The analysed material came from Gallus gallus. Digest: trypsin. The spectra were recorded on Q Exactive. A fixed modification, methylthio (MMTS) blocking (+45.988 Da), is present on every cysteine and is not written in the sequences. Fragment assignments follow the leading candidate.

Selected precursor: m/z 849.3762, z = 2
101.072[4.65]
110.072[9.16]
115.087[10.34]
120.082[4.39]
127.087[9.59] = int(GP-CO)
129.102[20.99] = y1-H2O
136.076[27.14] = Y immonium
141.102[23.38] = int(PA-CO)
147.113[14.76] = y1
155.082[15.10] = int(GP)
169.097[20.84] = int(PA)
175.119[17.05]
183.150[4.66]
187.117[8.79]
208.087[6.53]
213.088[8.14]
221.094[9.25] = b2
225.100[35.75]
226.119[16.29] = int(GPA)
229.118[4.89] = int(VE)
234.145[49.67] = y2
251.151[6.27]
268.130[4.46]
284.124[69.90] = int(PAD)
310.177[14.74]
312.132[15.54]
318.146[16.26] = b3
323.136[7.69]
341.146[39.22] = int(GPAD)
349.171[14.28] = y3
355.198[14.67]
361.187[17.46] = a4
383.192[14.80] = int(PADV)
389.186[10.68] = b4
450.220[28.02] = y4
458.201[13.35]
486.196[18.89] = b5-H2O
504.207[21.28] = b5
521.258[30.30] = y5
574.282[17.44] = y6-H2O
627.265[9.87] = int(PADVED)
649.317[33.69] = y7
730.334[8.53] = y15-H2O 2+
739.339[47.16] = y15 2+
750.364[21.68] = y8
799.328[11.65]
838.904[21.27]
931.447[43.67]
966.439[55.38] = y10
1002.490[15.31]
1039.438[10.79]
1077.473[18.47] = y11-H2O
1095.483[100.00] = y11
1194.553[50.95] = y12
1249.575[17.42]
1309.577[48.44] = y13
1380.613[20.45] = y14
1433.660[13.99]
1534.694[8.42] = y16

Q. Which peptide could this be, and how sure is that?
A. YGPADVEDTTGAATDSK
How sure: 99%

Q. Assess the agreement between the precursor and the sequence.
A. Against the calculated m/z of 849.3787, the error is -2.9 ppm.

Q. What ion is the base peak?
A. Ion: y11. m/z: 1095.483. Corresponds to the last 11 residues (EDTTGAATDSK), charge 1+.

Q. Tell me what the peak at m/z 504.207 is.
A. The ion observed at m/z 504.207 is b5. It represents the first 5 residues (YGPAD), charge 1+.

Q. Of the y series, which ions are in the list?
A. y1, y2, y3, y4, y5, y7, y8, y10, y11, y12, y13, y14, y15 and y16.